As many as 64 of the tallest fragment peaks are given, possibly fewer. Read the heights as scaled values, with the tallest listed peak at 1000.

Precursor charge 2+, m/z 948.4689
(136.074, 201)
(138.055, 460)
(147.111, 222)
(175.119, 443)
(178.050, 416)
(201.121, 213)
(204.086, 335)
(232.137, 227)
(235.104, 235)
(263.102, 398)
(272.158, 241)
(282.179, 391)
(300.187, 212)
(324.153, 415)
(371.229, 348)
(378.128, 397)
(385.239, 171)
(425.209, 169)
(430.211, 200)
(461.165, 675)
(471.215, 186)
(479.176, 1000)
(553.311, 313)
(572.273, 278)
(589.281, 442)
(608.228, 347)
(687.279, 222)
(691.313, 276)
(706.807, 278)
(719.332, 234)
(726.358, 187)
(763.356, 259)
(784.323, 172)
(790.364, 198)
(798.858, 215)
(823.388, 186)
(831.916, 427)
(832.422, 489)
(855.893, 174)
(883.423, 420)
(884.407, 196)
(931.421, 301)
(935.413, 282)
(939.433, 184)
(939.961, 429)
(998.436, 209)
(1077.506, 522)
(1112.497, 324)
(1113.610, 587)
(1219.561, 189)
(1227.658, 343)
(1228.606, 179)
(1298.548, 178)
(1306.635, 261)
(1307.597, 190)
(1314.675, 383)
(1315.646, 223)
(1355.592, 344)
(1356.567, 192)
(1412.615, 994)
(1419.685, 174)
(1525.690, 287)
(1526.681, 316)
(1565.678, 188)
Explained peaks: {"y1 +R": 175.119, "y3 +YS": 425.209, "y4 +K": 553.311, "y8": 883.423, "y9 +D": 998.436, "y10 +N": 1112.497, "y12 +GW": 1355.592, "y13 +G": 1412.615, "y13 2+": 706.807, "y14 +L": 1525.690, "y14 2+": 763.356, "y15 2+ +A": 798.858, "b3 +VSL": 300.187, "b4 +A": 371.229, "b13": 1228.606, "y15-NH3 2+": 790.364, "b3-H2O": 282.179, "prec-NH3 2+": 939.961, "internal SLA": 272.158, "Y immonium": 136.074, "y14 iso1": 1526.681}
Suggested sequence: VSLALGGWNDSAGDKYSR
Conf.: 99%
Other contenders: none
Molecular formula: C82H126N24O28
Calculated monoisotopic mass: 1894.9173 Da
Explained intensity: 34%
Backbone bonds with an ion: 11 of 17
Protein: Chitinase (A0A7M7QHC3)
Position in protein: 1055-1072
Organism: Nasonia vitripennis

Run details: Sample: Nasonia vitripennis. Digestion of the proteins employed trypsin. Which instrument? Q Exactive HF.